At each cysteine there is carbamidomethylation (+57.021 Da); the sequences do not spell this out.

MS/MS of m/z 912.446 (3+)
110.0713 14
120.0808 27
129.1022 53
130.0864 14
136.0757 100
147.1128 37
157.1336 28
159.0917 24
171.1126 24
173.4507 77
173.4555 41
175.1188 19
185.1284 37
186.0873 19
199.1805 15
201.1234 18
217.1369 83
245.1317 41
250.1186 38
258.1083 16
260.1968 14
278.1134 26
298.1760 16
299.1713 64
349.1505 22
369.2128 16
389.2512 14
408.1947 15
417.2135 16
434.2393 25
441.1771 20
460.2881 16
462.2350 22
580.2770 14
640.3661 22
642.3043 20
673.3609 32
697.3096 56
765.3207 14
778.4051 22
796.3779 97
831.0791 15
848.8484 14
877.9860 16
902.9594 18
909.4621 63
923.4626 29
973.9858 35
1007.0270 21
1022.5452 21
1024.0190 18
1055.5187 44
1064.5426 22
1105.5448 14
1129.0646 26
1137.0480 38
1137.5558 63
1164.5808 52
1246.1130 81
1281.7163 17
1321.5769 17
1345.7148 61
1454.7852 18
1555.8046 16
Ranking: {"MLYAEDEEGIRKPMANTLSYYLK": "high, 90%"}
Monoisotopic mass: 2734.3346 Da | Bond coverage: 9 of 22 | Organism: Sulfurospirillum multivorans | Stretches of unproven order: M1-L2, G9-L18, S19-Y21
Peak annotations: y1-H2O (129.1022) | y1-NH3 (130.0864) | imm. Y (136.0757) | y1 (147.1128) | a2 (217.1369) | b2 (245.1317) | y2 (260.1968) | b3 (408.1947) | y5 (673.3609) | y21(3+) (831.0791) | y15(2+) (877.9860) | y17(2+) (1007.0270) | y18(2+) (1064.5426) | y19(2+) (1129.0646) | y20(2+) (1164.5808) | y21(2+) (1246.1130)
Apparently also in the isolation window: LANYYYTGWQEPASEIQM[+15.9949]LANKK (3+), giving b2 (185.1284) | b3 (299.1713) | y3 (389.2512) | y4 (460.2881) | b4 (462.2350) | y12 (1345.7148)

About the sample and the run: The study's record names Sulfurospirillum multivorans and Sulfurospirillum cavolei NBRC 109482. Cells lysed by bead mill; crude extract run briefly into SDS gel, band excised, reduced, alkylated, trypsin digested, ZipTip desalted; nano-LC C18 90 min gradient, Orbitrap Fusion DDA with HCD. The sample: material: cells; extract: crude extract, short SDS gel cleanup. The digesting enzyme was trypsin. Instrument: Orbitrap Fusion (fragmentation by HCD).